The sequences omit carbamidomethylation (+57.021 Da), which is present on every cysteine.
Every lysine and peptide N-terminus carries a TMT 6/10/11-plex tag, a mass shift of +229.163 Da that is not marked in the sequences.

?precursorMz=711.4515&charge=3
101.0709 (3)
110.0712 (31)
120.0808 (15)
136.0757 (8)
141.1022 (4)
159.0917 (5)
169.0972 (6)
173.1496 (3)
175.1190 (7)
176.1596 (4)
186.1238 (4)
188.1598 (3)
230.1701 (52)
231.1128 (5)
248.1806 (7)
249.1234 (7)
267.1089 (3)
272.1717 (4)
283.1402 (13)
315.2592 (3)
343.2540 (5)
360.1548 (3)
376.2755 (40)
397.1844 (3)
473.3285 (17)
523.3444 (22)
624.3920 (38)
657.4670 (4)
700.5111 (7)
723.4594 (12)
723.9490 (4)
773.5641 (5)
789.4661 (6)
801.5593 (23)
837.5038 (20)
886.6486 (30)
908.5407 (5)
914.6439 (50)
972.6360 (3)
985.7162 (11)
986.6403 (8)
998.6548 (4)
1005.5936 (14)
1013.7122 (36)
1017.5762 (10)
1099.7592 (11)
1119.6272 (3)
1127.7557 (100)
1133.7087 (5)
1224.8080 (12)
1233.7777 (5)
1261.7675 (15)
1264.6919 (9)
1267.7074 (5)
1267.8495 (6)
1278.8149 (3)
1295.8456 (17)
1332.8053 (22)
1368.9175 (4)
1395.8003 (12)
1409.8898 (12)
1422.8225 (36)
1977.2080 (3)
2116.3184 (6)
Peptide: LKTLVNPANVTFK 99%
Modifications: only the fixed ones
Molecular formula: C91[13C]12H173N20[15N]3O24
Calculated mass: 2131.3337 Da
Mass error: -0.5 ppm
Intensity explained: 69%
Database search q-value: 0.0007
Source protein: Acyl-protein thioesterase 1 (LYPLA1, O75608)
Protein positions: 189-201
Species: Homo sapiens
Precursor neutral mass: 2131.333 Da
Residues the ladder does not order: none
Peaks accounted for:
y1	376.2755
y2	523.3444
y3	624.3920
y4	723.4594
y5	837.5038
y6	908.5407
y7	1005.5936
y8	1119.6272
b1	343.2540
b2	700.5111
b3	801.5593
b4	914.6439
b5	1013.7122
b6	1127.7557
b7	1224.8080
b8	1295.8456
b9	1409.8898
b8-NH3	1278.8149
a1	315.2592
a3	773.5641
a4	886.6486
a5	985.7162
a6	1099.7592
a8	1267.8495
int(PA-CO)	141.1022
int(PA)	169.0972
int(TF-H2O)	231.1128
int(TF)	249.1234
int(NPA)	283.1402
int(NPAN)	397.1844
Imm-F	120.0808
whole tag	230.1701

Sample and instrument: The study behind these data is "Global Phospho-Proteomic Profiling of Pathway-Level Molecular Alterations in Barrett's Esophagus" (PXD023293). The material is from Homo sapiens. Conditions of this sample: material: esophageal biopsy; multiplexed: Barrett's esophagus, paired adjacent normal and non-Barrett's control biopsies. The digestion used trypsin. The instrument was Q Exactive HF-X. Peaks come from MaxQuant's processed lists, in which most multiply charged fragments are given as 1+.